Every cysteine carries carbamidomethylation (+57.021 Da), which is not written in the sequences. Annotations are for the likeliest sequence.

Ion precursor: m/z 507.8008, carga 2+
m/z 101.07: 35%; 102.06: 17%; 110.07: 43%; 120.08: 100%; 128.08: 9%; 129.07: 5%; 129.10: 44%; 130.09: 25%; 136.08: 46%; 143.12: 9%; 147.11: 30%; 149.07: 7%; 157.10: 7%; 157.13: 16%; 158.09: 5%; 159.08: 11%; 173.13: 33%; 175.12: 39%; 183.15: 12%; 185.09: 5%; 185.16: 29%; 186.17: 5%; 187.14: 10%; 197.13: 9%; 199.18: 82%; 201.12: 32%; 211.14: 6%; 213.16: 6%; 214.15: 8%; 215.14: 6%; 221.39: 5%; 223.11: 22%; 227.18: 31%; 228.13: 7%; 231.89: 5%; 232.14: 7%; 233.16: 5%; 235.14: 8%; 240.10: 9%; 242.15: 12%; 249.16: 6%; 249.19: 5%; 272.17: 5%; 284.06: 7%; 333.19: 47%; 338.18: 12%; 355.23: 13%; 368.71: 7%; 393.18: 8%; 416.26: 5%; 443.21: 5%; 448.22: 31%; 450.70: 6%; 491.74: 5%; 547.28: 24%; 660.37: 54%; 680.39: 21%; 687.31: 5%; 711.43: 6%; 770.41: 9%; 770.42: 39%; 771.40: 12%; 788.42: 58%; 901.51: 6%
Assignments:
- 199.18: a(2)
- 788.42: y(7)
- 660.37: y(6)
- 333.19: y(3)
- 175.12: y(1)
- 770.42: y(7)-H2O
- 101.07: imm Q
- 227.18: b(2)
- 448.22: y(4)
- 547.28: y(5)
- 355.23: b(3)
- 771.40: y(7)-NH3
- 232.14: y(2)
- 901.51: y(8)
- 158.09: y(1)-NH3
Top hit: LLQLVDTGR
Match confidence: 0.99
Not ruled out: none close
Elemental formula: C44H79N13O14 | Backbone bonds with an ion: 8 of 8 | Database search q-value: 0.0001 | Protein match: RNA helicase (ddx17, F1QBS1) | Location: 472-480 | Species: Danio rerio | Neutral mass: 1013.587 Da

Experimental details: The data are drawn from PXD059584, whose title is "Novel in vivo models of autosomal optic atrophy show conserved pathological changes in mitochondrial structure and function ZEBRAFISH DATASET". Source species: Danio rerio. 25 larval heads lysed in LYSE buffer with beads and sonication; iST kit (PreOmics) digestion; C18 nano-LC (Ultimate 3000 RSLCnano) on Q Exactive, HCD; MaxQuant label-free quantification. Recorded for this sample: material: larval heads. Peptides were produced with trypsin as the protease. For these measurements the instrument was Q Exactive. Fragment m/z values are singly charged equivalents where a charge could be assigned, and as recorded otherwise.